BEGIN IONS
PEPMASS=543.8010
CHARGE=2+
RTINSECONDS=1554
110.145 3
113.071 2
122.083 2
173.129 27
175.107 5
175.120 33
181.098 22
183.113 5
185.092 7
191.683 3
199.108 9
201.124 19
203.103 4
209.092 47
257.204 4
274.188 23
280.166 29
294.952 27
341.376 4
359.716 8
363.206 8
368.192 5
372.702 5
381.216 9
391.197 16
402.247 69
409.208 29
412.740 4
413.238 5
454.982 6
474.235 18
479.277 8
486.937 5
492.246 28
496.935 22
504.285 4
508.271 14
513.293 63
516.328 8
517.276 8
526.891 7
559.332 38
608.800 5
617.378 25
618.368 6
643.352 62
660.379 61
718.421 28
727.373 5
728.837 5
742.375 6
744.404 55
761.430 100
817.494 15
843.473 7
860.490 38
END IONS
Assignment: EPVTTRQ(deam)VR
Conf.: possible, 60%
Runners-up: EPVTTR(cit)QVR - possible, 40%
These differ only in where the modification sits.
Protein match: Keratin, type I cytoskeletal 17 (KRT17, Q04695) | Protein positions: 401-409 | Protein's organism: Homo sapiens | Precursor neutral mass: 1085.587 Da
Fragment ions (first sequence):
| m/z | ion |
|---|---|
| 175.120 | y1+ |
| 274.188 | y2+ |
| 559.332 | y4+ |
| 280.166 | y4++ |
| 660.379 | y5+ |
| 761.430 | y6+ |
| 381.216 | y6++ |
| 860.490 | y7+ |
| 479.277 | y8++ |
| 643.352 | y5-NH3+ |
| 744.404 | y6-NH3+ |
| 372.702 | y6-NH3++ |
| 843.473 | y7-NH3+ |
| 209.092 | b2-H2O+ |
| 409.208 | b4-H2O+ |
| 199.108 | a2+ |
| 173.129 | int. VT-CO |
| 175.107 | int. TT-CO |
| 183.113 | int. VT-H2O |
| 185.092 | int. TT-H2O |
| 201.124 | int. VT |
| 203.103 | int. TT |

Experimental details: Sample: Homo sapiens. Enzyme used for proteolysis: trypsin. Fragmentation method: HCD.